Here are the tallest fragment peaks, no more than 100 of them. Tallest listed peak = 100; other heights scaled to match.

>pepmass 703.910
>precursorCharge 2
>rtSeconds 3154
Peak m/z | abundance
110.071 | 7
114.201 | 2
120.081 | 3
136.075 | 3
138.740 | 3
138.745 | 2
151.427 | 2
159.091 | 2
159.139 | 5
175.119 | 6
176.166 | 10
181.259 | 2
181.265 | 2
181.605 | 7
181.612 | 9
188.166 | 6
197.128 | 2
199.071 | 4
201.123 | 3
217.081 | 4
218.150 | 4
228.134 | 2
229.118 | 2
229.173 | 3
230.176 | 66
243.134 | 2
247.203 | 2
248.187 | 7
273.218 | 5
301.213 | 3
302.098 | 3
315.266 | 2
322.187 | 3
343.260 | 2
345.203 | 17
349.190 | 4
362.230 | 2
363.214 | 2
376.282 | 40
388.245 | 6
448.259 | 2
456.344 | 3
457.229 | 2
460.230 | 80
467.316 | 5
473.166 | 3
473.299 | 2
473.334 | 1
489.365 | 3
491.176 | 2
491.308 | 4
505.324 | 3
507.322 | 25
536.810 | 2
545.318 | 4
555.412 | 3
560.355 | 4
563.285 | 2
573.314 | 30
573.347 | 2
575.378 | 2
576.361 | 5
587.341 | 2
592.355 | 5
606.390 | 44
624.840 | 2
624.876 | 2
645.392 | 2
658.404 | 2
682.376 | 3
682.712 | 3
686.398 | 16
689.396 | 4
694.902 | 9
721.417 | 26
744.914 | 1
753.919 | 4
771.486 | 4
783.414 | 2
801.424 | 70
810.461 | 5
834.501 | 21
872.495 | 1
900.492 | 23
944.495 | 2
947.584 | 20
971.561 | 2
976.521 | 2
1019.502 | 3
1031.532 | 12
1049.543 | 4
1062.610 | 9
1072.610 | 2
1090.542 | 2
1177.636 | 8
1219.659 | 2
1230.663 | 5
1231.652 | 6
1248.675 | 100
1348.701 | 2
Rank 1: [TMT6plex]-DDIIDVMK[TMT6plex] - 0.99
PTMs: a TMT 6/10/11-plex tag on the N-terminus and a TMT 6/10/11-plex tag on K8 | Elemental formula: C56[13C]8H109N11[15N]2O19S | Explained intensity: 52% | Protein: DNA-directed RNA polymerase subunit beta (rpoB, P0A8V4) | Location: 423-430 | Measured neutral mass: 1405.805 Da
Peaks accounted for: internal DI-CO (201.123), internal DI (229.118), b1 (345.203), y1 (376.282), internal DIID (457.229), b2 (460.230), y2 (507.322), a3 (545.318), b3 (573.314), y3 (606.390), a4 (658.404), b4 (686.398), p-H2O++ (694.902), y4 (721.417), b5-H2O (783.414), b5 (801.424), y5 (834.501), a6 (872.495), b6 (900.492), y6 (947.584), b7 (1031.532), y7 (1062.610)

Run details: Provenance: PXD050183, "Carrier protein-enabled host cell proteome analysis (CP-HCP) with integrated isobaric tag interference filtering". The sample under study is from Escherichia coli. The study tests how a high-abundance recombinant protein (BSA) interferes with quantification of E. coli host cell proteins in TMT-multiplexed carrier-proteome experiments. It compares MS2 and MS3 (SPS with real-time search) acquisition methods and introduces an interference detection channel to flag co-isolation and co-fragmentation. Experimental condition: strain: DH5-alpha; material: cell lysate digest; medium: LB broth. Proteins were subjected to digestion with trypsin. Instrument: Orbitrap Fusion; fragmentation: HCD.